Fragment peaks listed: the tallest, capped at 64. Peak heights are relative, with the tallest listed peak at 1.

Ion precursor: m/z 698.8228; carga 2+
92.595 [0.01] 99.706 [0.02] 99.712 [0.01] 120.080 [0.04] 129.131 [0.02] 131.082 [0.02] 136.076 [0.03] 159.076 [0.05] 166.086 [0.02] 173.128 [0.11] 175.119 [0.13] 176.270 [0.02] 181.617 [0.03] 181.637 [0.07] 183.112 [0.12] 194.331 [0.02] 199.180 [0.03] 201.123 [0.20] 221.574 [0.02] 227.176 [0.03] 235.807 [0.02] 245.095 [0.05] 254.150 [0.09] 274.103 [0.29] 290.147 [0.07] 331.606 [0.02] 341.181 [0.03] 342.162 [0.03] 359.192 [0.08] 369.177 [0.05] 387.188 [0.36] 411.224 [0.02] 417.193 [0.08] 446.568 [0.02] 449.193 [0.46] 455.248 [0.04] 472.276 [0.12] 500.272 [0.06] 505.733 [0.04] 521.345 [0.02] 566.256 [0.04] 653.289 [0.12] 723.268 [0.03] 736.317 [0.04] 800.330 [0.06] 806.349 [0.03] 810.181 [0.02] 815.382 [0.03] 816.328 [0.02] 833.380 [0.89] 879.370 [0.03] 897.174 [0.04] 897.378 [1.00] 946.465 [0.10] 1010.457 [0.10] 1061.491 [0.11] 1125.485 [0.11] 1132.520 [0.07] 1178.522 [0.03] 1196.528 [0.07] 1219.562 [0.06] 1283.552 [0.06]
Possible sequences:
  LSADLPM[+15.9949]SFEDR, confident, 99%
Mods: oxidation on M7; Elemental formula: C59H93N15O22S; Error: -2.1 ppm; Intensity explained: 88%; Cleavages seen: 10 of 11; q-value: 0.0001; Peptide ends: one end was not made by the enzyme; Order taken from the database: F9-E10
Ions assigned: 120.08: Imm-F, 131.08: SA-CO internal, 159.08: SA internal, 173.13: a2, 175.12: y1, 183.11: b2-H2O, 201.12: b2, 245.10: PM[+15.9949] internal, 254.15: b3-H2O, 274.10: SAD internal, 290.15: y2, 359.19: a4, 369.18: b4-H2O, 387.19: b4, 417.19: y7-CH4SO 2+, 449.19: y7 2+, 472.28: a5, 500.27: b5, 505.73: y8 2+, 566.26: y4, 653.29: y5, 723.27: PM[+15.9949]SFED internal, 800.33: y6, 833.38: y7-CH4SO, 879.37: y7-H2O, 897.38: y7, 946.47: y8-CH4SO, 1010.46: y8, 1061.49: y9-CH4SO, 1125.49: y9, 1132.52: y10-CH4SO, 1178.52: y10-H2O, 1196.53: y10, 1219.56: y11-CH4SO, 1283.55: y11

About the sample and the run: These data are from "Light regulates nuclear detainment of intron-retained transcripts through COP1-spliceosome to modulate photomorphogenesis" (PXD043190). Sampled organism(s): Arabidopsis thaliana. Experimental condition: genotype: DCS1 overexpression (YFP tag); treatment: immunoprecipitation bait DCS1 (YFP tag). The proteins had been digested by trypsin. Spectra were recorded on Orbitrap Fusion using HCD fragmentation.